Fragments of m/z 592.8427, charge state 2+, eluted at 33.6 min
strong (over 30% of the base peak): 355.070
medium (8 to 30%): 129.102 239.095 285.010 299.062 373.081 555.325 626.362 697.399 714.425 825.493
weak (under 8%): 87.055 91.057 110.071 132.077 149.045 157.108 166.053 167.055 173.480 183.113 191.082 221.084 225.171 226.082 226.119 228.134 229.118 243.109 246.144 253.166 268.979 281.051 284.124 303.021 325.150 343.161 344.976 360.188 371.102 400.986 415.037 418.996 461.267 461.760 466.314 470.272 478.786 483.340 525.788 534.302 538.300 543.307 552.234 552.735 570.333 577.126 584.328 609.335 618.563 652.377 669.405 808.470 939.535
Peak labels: 246.144 is y2 | 360.188 is y3 | 555.325 is b5 | 626.362 is b6 | 697.399 is b7 | 825.493 is b8 | 939.535 is b9 | 470.272 is b9++ | 534.302 is b10++ | 228.134 is y2-H2O | 229.118 is y2-NH3 | 343.161 is y3-NH3 | 253.166 is b2-NH3 | 538.300 is b5-NH3 | 609.335 is b6-NH3 | 808.470 is b8-NH3 | 461.267 is b9-H2O++ | 461.760 is b9-NH3++ | 525.788 is b10-NH3++ | 669.405 is a7 | 584.328 is p-NH3++ | 87.055 is N immonium
Best match: RLIGDAAKNQV
Assignment confidence: confident
Molecular formula: C50H89N17O16 | Calculated monoisotopic mass: 1183.6673 Da | Mass error: +3.0 ppm | Intensity explained: 30% | Cleavages seen: 6 of 10 | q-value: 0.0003 | Observed mass: 1183.671 Da | Residues whose order the peaks leave open: R1-D5

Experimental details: The sample comes from Homo sapiens. Conditions of this sample: run type: fraction series; strain: SK-N-MC expressing HLA-A*02:01; material: cells; health: Ewing sarcoma; treatment: interferon gamma; dose: 100 IU/mL; time: 24 h; extract: HLA class I peptides (bb7.2 immunoprecipitation); fraction: 2. Digestion enzyme: none used. Instrument and fragmentation method: Orbitrap Fusion, HCD.